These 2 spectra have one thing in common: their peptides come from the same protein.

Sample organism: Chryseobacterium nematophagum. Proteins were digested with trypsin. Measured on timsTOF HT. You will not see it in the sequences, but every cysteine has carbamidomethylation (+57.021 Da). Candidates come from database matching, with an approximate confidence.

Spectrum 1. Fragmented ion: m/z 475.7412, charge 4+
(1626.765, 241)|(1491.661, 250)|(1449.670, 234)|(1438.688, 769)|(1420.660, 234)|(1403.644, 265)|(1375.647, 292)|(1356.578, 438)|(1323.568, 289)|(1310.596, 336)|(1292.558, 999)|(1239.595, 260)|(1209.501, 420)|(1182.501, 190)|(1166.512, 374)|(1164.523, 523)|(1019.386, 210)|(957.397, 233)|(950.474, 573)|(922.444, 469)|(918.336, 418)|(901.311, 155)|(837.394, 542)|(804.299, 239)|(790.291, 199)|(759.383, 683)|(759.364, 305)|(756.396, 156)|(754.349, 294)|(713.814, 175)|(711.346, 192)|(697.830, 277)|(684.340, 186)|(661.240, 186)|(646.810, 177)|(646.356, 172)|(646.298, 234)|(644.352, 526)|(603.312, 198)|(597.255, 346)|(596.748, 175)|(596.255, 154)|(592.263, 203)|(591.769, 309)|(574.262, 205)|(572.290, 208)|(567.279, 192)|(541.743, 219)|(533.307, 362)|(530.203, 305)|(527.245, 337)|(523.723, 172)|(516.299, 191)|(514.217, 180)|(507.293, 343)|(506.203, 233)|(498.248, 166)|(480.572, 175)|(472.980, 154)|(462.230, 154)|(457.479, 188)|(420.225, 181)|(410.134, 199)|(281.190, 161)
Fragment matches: 507.293: y4, 644.352: y5 +H, 759.383: y6 +D, 922.444: y7 +Y, 527.245: y8^2+ +M, 591.769: y9^2+ +E, 1310.596: y10 +Q, 1438.688: y11 +K, 572.290: y13^3+ +LY, 754.349: b12^2+, 1164.523: y9-H2O, 1292.558: y10-H2O, 1420.660: y11-H2O, 1239.595: b10-NH3, 1375.647: b11-H2O, 950.474: p^2+, 420.225: internal YKQ, 498.248: internal HNFV, 530.203: internal YDHN, 533.307: internal LYKQ
Putative peptide: GKLYKQEMYDHNFVK (prob. 0.99)

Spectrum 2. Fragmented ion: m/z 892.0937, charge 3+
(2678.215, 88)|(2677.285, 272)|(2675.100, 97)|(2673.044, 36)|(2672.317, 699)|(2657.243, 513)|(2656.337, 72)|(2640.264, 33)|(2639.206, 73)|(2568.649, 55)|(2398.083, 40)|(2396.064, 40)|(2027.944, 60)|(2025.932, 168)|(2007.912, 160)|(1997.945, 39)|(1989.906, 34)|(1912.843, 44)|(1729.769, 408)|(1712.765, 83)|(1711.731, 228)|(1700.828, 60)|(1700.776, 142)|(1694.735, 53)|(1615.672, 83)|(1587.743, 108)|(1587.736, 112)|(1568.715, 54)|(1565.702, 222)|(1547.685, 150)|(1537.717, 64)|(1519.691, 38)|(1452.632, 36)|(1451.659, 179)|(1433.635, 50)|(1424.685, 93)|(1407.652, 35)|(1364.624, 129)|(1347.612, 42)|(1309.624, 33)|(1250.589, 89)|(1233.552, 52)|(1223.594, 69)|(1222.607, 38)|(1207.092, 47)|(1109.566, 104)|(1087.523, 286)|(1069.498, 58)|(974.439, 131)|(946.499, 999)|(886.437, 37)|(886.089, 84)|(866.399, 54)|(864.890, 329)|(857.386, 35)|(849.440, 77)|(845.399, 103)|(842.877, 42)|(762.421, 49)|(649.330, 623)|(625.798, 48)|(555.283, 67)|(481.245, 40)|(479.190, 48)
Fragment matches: 481.245: y5, 649.330: y7 +PA, 762.421: y8 +L, 849.440: y9 +S, 946.499: y10 +P, 1109.566: y11 +Y, 555.283: y11^2+, 1223.594: y12 +N, 1424.685: y14 +NS, 1587.743: y15 +Y, 1700.828: y16 +I, 1207.092: y22^2+, 845.399: b7, 974.439: b8 +E, 1087.523: b9 +I, 1250.589: b10 +Y, 625.798: b10^2+, 1364.624: b11 +N, 1451.659: b12 +S, 1565.702: b13 +N, 864.890: b14^2+ +Y, 1912.843: b16 +PS, 2025.932: b17 +L, 1407.652: y14-NH3, 1069.498: b9-H2O, 1233.552: b10-NH3, 1347.612: b11-NH3, 1433.635: b12-H2O, 1547.685: b13-H2O, 1711.731: b14-NH3, 2007.912: b17-H2O, 2396.064: b21-H2O, 1537.717: a13, 1997.945: a17, 886.089: p-H2O^3+, 479.190: internal YNSN
Putative peptide: TCNKNNIEIYNSNYPSLPAGYGGK (prob. 0.99)

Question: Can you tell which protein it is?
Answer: RHS repeat protein (D1632_15390, A0A3M7L862).

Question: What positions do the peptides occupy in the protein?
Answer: TCNKNNIEIYNSNYPSLPAGYGGK (134-157), GKLYKQEMYDHNFVK (703-717).

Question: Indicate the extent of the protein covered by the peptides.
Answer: They cover 4% of the protein, 39 of its 1014 residues.